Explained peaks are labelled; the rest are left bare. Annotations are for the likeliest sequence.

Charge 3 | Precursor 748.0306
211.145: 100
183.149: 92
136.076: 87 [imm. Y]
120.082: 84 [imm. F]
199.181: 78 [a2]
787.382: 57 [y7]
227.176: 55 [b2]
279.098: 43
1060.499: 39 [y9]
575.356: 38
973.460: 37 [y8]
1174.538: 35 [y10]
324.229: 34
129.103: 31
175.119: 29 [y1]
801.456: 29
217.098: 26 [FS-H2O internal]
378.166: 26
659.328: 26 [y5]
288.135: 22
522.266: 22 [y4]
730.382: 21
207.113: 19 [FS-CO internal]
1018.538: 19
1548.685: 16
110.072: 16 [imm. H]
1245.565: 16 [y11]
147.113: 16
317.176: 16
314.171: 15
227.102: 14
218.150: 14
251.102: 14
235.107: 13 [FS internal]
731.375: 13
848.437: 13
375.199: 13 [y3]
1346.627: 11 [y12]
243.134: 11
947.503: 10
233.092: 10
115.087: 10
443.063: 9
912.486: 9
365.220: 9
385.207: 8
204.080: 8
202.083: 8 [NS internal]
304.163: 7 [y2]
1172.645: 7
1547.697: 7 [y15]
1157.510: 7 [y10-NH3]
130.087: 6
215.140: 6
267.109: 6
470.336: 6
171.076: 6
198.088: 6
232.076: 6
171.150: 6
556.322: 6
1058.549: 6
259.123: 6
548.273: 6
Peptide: LLFSAYGGSTANSWGAHFAER
Confidence: 0.99
Formula: C102H144N28O30
Monoisotopic mass: 2241.0603 Da
Mass error: +4.3 ppm
Bond coverage: 13 of 20
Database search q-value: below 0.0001
Precursor neutral mass: 2241.070 Da
Order taken from the database: F3-Y6, G7-S9, G15-A16
Apparently also in the isolation window: YDVVAVVDLSTDAK/2 at m/z 747.89, with 147.113 y1 | 218.150 y2 | 279.098 b2 | 378.166 b3 | 548.273 b5 | 848.437 y8 | 947.503 y9 | 1018.538 y10

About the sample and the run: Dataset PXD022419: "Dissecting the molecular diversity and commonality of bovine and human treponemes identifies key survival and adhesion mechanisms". Sample details: material: cell pellet. Protein cleavage by trypsin. The mass spectrometer was Q Exactive.